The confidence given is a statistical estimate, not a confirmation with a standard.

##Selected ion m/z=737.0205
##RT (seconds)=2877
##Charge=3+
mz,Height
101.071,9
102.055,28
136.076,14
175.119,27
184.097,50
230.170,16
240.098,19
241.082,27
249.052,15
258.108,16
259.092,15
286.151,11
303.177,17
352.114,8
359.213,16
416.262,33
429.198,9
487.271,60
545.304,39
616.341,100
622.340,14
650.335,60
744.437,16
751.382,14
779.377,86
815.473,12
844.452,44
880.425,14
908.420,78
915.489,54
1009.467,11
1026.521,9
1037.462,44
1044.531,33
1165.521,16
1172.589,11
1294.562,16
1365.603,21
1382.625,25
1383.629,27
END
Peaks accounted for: 101.071 imm(Q), 102.055 imm(E), 136.076 imm(Y), 175.119 y1, 230.170 cleaved tag, 240.098 int EQ-H2O, 241.082 int EE-H2O, 258.108 int EQ, 259.092 int EE, 286.151 y2-NH3, 303.177 y2, 359.213 b1, 416.262 y3, 429.198 int EAK[Succinyl], 487.271 b2, 545.304 y4, 616.341 y5, 622.340 a3, 650.335 b3, 751.382 a4, 779.377 b4, 844.452 y6, 880.425 a5, 908.420 b5, 915.489 y7, 1009.467 a6, 1026.521 y8-H2O, 1037.462 b6, 1044.531 y8, 1165.521 b7, 1172.589 y9, 1294.562 b8, 1365.603 b9
Sequences that fit:
1. [TMT6plex]-EQYEEEQEAK[Succinyl]AELQR (90%)
Formula: C90[13C]4H146N23[15N]O37; Neutral mass: 2208.040 Da; Residues whose order the peaks leave open: none

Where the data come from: The sample comes from Mus musculus. Sample details: strain: C57BL/6J; material: quadriceps muscle; extract: TiO2 phosphopeptide enrichment (acetyl-lysine flow-through); sex: female; mixed groups: young, aged, aged + Corylin, pooled reference. Digest: trypsin. Acquisition instrument: Orbitrap Fusion Lumos.